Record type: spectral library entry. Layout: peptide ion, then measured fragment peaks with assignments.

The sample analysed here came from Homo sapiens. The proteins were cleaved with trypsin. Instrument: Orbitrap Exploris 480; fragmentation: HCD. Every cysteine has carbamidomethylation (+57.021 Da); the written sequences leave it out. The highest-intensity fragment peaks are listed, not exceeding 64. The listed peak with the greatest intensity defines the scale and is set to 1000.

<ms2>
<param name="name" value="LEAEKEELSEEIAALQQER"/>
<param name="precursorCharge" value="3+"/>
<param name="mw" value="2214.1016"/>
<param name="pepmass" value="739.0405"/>
<mzs>120.081 129.102 130.087 147.113 157.134 159.092 175.119 197.129 215.139 217.082 225.123 241.082 242.150 243.134 259.093 303.203 304.162 316.129 346.125 354.166 418.230 432.221 483.209 485.251 499.288 529.260 546.288 560.279 612.372 644.301 659.372 673.363 700.352 744.400 760.907 788.413 815.437 829.393 830.441 853.448 859.452 870.460 875.425 916.424 928.522 942.478 970.487 981.490 982.488 987.510 999.500 1000.502 1027.455 1029.511 1045.468 1057.562 1094.572 1095.576 1100.599 1101.600 1112.586 1113.589 1158.544 1287.595</mzs>
<intensities>195 267 62 123 88 63 184 183 602 71 84 60 103 342 146 128 70 60 66 66 244 130 75 83 100 90 115 382 86 203 163 404 67 713 61 191 1000 115 115 58 336 72 76 73 222 172 190 98 123 192 124 164 59 96 156 125 69 98 57 87 127 144 147 387</intensities>
<ion>"" "" "" "" "" "" "y1" "" "a2" "internal-SE" "b2-H2O" "internal-EE-H2O" "internal-LQ" "b2" "internal-EE" "" "y2" "" "internal-SEE" "" "" "y3" "" "" "" "" "" "y4" "" "b11++" "" "y5" "b6" "y6" "" "" "y7" "b7" "" "" "" "" "" "" "y8" "b8" "" "" "" "" "" "" "" "b9" "" "y9" "" "" "" "" "" "" "b10" "b11"</ion>
</ms2>
P(correct): 0.99

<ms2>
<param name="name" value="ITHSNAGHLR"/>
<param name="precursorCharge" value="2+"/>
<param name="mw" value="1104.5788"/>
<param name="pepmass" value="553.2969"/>
<mzs>129.103 136.076 138.066 142.123 147.113 158.093 167.093 175.120 187.145 195.088 197.103 215.139 221.093 225.099 228.586 234.145 239.115 288.204 290.198 308.171 316.178 334.188 352.199 422.215 425.263 428.714 437.227 438.218 439.227 446.232 457.222 467.200 470.232 471.225 479.237 482.284 487.752 493.240 496.756 501.750 513.767 522.278 524.262 527.275 535.781 536.262 544.294 544.788 600.311 650.339 667.365 699.383 736.385 737.369 754.397 764.377 765.367 818.395 873.439 885.448 891.456 931.481 942.463 992.502</mzs>
<intensities>76 81 26 39 37 20 43 185 109 56 23 63 24 86 62 20 157 39 21 27 38 103 100 28 42 19 276 20 144 939 18 25 27 18 44 91 101 19 367 46 27 23 71 19 56 116 122 52 24 31 316 21 59 53 1000 38 29 32 36 21 360 28 32 92</intensities>
<ion>"" "" "" "" "" "y1-NH3" "internal-GH-CO" "y1" "a2" "internal-GH" "internal-HS-CO" "b2" "" "internal-HS" "" "" "internal-TH" "y2" "" "internal-GHL" "" "y6++" "b3" "" "y3" "" "y8-H2O++" "" "b4" "y8++" "" "" "" "" "" "y4" "y9-H2O++" "" "y9++" "" "" "" "" "" "" "" "parent-H2O++" "parent-NH3++" "" "y6-NH3" "y6" "" "y7-H2O" "y7-NH3" "y7" "" "" "b8" "y8-H2O" "" "y8" "b9" "" "y9"</ion>
</ms2>
P(correct): 0.99

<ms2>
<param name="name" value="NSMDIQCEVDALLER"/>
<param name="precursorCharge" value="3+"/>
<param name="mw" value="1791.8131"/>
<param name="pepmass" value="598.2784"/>
<mzs>120.081 129.066 129.102 133.043 136.076 146.093 147.113 157.061 157.134 159.076 159.092 173.128 174.088 175.119 185.129 187.072 199.072 200.139 201.124 202.083 215.139 228.135 228.581 229.118 239.114 240.098 242.150 243.134 244.166 257.125 272.070 290.081 300.155 304.161 311.172 334.107 339.166 356.193 357.177 368.157 371.193 386.166 388.219 417.246 430.139 431.123 448.150 452.251 499.250 503.295 530.329 533.237 543.223 561.232 580.309 601.367 689.293 716.393 737.394 808.431 815.462 926.491 944.505 1104.536</mzs>
<intensities>300 130 101 218 128 67 82 69 158 59 97 58 123 293 84 51 88 50 83 181 48 104 101 64 61 149 69 117 175 184 70 159 53 110 51 67 138 76 49 104 119 57 66 282 60 54 322 52 137 68 259 72 57 134 96 431 84 1000 64 109 466 57 178 210</intensities>
<ion>"" "" "" "immonium C(cam)" "" "" "" "" "internal-AL-CO" "internal-DA-CO" "" "" "a2" "y1" "internal-AL" "internal-DA" "" "" "internal-DI-CO" "b2" "internal-LE-CO" "" "" "internal-DI" "" "" "internal-IQ" "internal-LE" "" "" "internal-CE-H2O" "internal-CE" "internal-DAL" "y2" "" "internal-SMD" "" "" "internal-DIQ" "" "" "" "" "y3" "b4-H2O" "b4-NH3" "b4" "" "" "" "y4" "a5" "b5-H2O" "b5" "" "y5" "b6" "y6" "" "" "y7" "y8-H2O" "y8" "y9"</ion>
</ms2>
P(correct): 0.99